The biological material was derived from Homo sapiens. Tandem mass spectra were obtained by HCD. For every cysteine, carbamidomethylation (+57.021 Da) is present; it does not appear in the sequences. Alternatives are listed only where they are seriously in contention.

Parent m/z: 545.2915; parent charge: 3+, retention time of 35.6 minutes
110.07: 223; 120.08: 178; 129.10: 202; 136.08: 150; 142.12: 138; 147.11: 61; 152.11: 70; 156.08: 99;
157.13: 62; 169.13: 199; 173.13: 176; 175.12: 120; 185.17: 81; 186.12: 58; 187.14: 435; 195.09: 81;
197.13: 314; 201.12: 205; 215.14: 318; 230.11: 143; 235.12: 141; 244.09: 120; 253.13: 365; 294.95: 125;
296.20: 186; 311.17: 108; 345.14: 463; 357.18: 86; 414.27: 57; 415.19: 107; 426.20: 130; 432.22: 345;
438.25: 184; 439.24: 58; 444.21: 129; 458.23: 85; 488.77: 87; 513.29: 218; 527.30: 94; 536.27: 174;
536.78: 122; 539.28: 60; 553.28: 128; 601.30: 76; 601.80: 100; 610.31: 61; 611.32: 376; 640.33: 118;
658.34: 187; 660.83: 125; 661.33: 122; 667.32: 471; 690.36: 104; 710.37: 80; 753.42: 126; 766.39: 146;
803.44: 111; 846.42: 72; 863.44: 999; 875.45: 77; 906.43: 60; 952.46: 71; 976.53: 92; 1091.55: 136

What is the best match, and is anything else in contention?
LTVTQDLPVNDGKPH
Estimated confidence: very strong

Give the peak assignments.
- immonium H, 110.07
- y1, 156.08
- int. TV-28, 173.13
- int. GK, 186.12
- a2, 187.14
- b2-18, 197.13
- int. TV, 201.12
- b2, 215.14
- int. TQ, 230.11
- y2-18, 235.12
- int. QD, 244.09
- y2, 253.13
- b3-18, 296.20
- int. PVN, 311.17
- int. TQD, 345.14
- int. QDL, 357.18
- int. NDGK, 415.19
- int. PVND, 426.20
- y8^2+, 432.22
- y4, 438.25
- int. VTQD, 444.21
- int. TQDL, 458.23
- y9^2+, 488.77
- prec-18^3+, 539.28
- y5, 553.28
- y11-18^2+, 601.30
- y11-17^2+, 601.80
- y11^2+, 610.31
- int. PVNDGK, 611.32
- b6-18, 640.33
- b6, 658.34
- y12^2+, 660.83
- y6, 667.32
- y13^2+, 710.37
- b7-18, 753.42
- y7, 766.39
- y8-17, 846.42
- y8, 863.44
- y9, 976.53
- y10, 1091.55

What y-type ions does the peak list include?
y1, y2, y4, y5, y6, y7, y8, y9, y10, y11, y12 and y13.